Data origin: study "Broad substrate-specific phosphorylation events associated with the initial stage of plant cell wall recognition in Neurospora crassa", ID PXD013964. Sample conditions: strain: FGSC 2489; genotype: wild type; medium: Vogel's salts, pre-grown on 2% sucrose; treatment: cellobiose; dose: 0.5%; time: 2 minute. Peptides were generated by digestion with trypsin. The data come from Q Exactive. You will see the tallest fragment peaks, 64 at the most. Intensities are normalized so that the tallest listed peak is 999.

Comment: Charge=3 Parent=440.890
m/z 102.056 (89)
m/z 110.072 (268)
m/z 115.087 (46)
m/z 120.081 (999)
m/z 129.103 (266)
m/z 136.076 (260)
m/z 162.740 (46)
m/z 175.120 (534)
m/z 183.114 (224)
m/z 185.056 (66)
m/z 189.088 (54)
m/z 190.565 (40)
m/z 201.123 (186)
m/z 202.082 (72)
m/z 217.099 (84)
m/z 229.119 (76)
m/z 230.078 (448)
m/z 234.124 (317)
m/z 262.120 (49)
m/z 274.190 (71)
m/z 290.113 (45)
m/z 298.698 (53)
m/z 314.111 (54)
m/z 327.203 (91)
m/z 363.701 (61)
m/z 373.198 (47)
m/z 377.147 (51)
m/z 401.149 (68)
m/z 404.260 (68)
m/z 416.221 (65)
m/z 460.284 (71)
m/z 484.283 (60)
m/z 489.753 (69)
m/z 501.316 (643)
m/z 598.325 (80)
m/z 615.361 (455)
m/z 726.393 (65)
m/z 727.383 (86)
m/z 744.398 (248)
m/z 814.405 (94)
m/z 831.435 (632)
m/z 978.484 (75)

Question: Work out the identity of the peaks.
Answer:
120.081 → immonium F
501.316 → y4
831.435 → y7
175.120 → y1
615.361 → y5
230.078 → int DN
234.124 → int NF-CO
744.398 → y6
201.123 → a2
814.405 → y7-NH3
327.203 → int PTK
102.056 → immonium E
727.383 → y6-NH3
598.325 → y5-NH3
229.119 → b2
202.082 → int DN-CO
489.753 → y8^2
404.260 → y3
726.393 → y6-H2O
416.221 → y7^2
363.701 → y6-H2O^2
484.283 → y4-NH3
377.147 → int DNF
262.120 → int NF

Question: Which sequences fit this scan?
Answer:
1) IDNFSENPTKR - very high, 99%

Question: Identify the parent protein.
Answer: Nucleolar protein 56 (NCU06943, Q7S0H3), residues 392 to 402.

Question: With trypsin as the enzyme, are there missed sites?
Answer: 1 missed: after K10.

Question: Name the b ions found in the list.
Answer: b2.